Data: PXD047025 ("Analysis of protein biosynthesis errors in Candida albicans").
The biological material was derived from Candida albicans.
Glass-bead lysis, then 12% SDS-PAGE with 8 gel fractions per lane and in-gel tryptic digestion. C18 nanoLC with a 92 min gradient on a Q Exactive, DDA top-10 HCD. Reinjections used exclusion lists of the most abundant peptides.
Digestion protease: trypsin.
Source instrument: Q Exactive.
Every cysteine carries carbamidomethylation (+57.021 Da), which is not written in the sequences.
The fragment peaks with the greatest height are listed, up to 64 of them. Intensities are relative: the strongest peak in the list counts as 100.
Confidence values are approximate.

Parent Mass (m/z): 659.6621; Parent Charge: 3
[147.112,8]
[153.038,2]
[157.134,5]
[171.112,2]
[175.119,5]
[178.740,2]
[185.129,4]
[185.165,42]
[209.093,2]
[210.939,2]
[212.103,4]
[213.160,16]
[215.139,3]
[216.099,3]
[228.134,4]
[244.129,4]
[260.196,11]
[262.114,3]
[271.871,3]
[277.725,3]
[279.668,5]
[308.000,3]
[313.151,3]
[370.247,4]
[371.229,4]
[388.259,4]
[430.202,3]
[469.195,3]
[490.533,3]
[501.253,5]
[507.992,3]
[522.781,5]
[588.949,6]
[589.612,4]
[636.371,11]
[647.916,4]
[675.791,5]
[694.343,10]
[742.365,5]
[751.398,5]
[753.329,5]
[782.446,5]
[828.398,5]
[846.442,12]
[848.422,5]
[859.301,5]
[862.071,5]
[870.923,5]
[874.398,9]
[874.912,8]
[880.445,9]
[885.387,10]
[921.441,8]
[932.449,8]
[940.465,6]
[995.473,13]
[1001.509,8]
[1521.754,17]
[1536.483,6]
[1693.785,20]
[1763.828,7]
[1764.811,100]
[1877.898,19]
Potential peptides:
1) VLAGDKFNHDEDTFQLK 0.99
PTMs: none | Elemental formula: C88H133N23O29 | Theoretical neutral mass: 1975.9640 Da | Precursor mass error: +0.3 ppm | Backbone bonds with an ion: 11 of 16 | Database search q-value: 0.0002 | Protein match: Small ribosomal subunit protein mS35 (CAALFM_C103280WA, Q5AI30) | Taxon: Candida albicans | Measured neutral mass: 1975.964 Da | Order not fixed by the main ion series: G4-D5, K6-H9, T13-F14
Marked peaks:
- 147.112: y1
- 157.134: LA-CO internal
- 185.129: LA internal
- 185.165: a2
- 213.160: b2
- 244.129: DK internal
- 260.196: y2
- 370.247: y3-H2O
- 371.229: y3-NH3
- 388.259: y3
- 636.371: y5
- 751.398: y6
- 874.398: y15-NH3++
- 880.445: y7
- 995.473: y8
- 1521.754: y12
- 1693.785: y14
- 1764.811: y15
- 1877.898: y16